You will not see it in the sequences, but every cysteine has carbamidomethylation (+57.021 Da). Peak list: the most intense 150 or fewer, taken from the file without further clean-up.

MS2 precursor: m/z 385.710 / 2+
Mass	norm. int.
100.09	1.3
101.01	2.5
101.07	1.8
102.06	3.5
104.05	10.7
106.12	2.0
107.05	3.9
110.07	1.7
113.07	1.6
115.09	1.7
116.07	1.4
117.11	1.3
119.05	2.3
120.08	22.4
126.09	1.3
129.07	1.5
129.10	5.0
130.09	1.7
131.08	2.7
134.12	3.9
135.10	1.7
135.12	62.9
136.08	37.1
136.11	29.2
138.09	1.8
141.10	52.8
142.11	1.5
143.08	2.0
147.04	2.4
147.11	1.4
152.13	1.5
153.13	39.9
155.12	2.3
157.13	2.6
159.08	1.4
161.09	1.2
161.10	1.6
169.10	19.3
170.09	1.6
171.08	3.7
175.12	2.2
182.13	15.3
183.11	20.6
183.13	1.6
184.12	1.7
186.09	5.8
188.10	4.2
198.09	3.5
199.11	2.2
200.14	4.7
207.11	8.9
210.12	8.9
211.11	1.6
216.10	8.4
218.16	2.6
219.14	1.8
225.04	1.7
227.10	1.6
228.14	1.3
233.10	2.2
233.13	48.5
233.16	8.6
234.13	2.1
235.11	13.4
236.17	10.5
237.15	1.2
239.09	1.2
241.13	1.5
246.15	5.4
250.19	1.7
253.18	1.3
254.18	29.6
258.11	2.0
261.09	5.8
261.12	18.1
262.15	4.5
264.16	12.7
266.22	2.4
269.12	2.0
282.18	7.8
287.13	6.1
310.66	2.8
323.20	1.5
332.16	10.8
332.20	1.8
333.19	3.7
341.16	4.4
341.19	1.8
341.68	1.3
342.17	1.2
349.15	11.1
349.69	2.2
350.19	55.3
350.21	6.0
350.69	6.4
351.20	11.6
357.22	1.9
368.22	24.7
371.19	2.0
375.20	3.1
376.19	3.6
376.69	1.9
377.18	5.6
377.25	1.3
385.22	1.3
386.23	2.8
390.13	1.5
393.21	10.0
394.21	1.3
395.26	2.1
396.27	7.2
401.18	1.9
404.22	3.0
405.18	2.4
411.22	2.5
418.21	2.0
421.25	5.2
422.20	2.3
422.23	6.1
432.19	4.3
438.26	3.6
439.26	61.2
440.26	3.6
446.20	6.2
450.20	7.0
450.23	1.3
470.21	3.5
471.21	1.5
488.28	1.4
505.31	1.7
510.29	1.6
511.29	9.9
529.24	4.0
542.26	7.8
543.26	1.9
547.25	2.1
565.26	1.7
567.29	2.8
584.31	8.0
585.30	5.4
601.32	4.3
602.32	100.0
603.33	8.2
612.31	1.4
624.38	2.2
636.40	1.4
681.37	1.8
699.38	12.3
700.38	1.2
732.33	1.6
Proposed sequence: APYANTK(+6.02) (0.99)
Modified residues: a heavy SILAC label on K7 | Chemical formula: C28[13C]6H53N9O11 | Explained intensity: 67% | Cleavages seen: 6 of 6 | Protein: Villin-1 (Vil1, Q62468) | Protein positions: 602-608 | Protein's organism: Mus musculus | Neutral mass: 769.405 Da
Annotated peaks: 602.32: y5, 135.12: y1-H2O, 439.26: y4, 350.19: y6++, 141.10: a2, 233.13: internal PY-CO, 153.13: y1, 136.08: immonium Y, 254.18: y2, 136.11: y1-NH3, 368.22: y3, 169.10: b2, 261.12: internal PY, 235.11: internal YA, 699.38: y6, 349.15: internal YAN, 332.16: b3, 236.17: y2-H2O, 207.11: internal YA-CO, 216.10: internal NT, 603.33: y5 isotope, 584.31: y5-H2O, 450.20: internal YANT, 350.69: y6++ isotope, 446.20: internal PYAN, 287.13: internal ANT, 422.23: y4-NH3, 350.21: y3-H2O, 186.09: internal AN, 585.30: y5-NH3, 421.25: y4-H2O, 188.10: internal NT-CO, 440.26: y4 isotope, 198.09: internal NT-H2O, 547.25: internal PYANT, 234.13: internal PY-CO isotope, 269.12: internal ANT-H2O, 341.19: y6-H2O++, 681.37: y6-H2O, 142.11: a2 isotope, 341.68: y6-NH3++, 700.38: y6 isotope, 237.15: y2-NH3

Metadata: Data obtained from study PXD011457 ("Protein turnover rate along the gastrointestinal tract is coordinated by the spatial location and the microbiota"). Species of origin: Mus musculus. Sample conditions: treatment: germ-free. enzyme=trypsin. Fragment ions were generated by HCD.